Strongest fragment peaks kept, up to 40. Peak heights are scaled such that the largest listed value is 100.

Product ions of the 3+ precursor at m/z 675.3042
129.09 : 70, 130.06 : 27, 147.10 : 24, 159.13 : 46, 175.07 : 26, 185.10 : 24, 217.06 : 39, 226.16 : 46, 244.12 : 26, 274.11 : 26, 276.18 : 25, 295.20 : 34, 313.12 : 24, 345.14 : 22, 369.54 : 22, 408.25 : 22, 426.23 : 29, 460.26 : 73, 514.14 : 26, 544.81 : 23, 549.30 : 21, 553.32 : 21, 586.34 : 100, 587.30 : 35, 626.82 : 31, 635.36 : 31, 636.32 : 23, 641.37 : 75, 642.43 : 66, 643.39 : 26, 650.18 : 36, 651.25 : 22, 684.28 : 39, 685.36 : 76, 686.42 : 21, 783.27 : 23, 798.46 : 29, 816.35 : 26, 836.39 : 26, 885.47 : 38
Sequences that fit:
1) SEGVQDAEPQSLVGS[+79.9663]PSTR - 95%
Formula: C79H131N24O36P
Calculated mass: 2022.8895 Da
Error: +0.6 ppm
Bond coverage: 8 of 18
Protein: Rho guanine nucleotide exchange factor 12 (Arhgef12, Q8R4H2)
Taxon: Mus musculus
Order not fixed by the main ion series: S1-E2, V4-E8, P9-L12, G14-S15, P16-S17
Fragment annotation:
- 175.07: y1
- 217.06: b2
- 274.11: b3
- 276.18: y2
- 345.14: a4 or y3-18
- 460.26: y4
- 586.34: y6-98
- 587.30: y6-98 iso1
- 684.28: y6
- 685.36: y7-98
- 686.42: y7-98 iso1
- 783.27: y7
- 798.46: y8-98
- 816.35: b8

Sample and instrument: Sample: Mus musculus. Measured on Orbitrap Fusion Lumos. The fragment scans are low resolution (about ±0.5 m/z).